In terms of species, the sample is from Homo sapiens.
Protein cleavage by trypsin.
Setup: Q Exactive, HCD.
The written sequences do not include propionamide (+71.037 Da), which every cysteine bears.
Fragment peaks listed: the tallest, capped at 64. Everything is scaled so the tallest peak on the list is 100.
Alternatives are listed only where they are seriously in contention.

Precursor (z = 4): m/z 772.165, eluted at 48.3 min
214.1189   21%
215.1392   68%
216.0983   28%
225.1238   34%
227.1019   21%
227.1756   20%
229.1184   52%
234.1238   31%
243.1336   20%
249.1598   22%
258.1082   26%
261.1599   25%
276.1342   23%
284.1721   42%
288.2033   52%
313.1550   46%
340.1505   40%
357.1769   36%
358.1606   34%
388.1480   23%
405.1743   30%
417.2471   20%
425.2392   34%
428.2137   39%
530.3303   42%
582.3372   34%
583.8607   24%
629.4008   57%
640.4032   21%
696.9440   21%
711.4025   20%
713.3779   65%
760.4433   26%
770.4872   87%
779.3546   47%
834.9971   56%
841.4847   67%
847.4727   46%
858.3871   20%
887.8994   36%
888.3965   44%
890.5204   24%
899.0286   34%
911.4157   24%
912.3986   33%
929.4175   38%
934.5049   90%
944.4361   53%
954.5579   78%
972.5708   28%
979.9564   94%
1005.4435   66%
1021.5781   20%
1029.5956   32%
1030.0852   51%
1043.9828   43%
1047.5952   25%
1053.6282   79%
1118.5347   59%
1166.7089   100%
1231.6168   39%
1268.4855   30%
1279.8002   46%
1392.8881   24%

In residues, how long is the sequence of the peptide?
It has 28 residues.

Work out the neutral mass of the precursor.
Computed: 3084.631 Da. Method: (m/z − 1.00728) × 4.

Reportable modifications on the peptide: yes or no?
No, none to report.

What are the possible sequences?
ELDINTDGAVNFQEFLILVIKMGVAAHK - 0.99

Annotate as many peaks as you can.
214.12 → internal VN
215.14 → a2
216.10 → internal NT
225.12 → b2-H2O
227.18 → internal LI
229.12 → internal LD
243.13 → b2
258.11 → internal QE
261.16 → internal FL
276.13 → internal FQ
284.17 → y2
340.15 → b3-H2O
358.16 → b3
388.15 → internal NTDG
582.34 → y6
583.86 → y11++
640.40 → y12++
696.94 → y13++
713.38 → y7
770.49 → y14++
835.00 → y15++
841.48 → y8
858.39 → b8
890.52 → y16-NH3++
899.03 → y16++
911.42 → b9-H2O
912.40 → b9-NH3
929.42 → b9
954.56 → y9
972.57 → y17++
1029.60 → y18++
1053.63 → y10
1166.71 → y11
1279.80 → y12
1392.89 → y13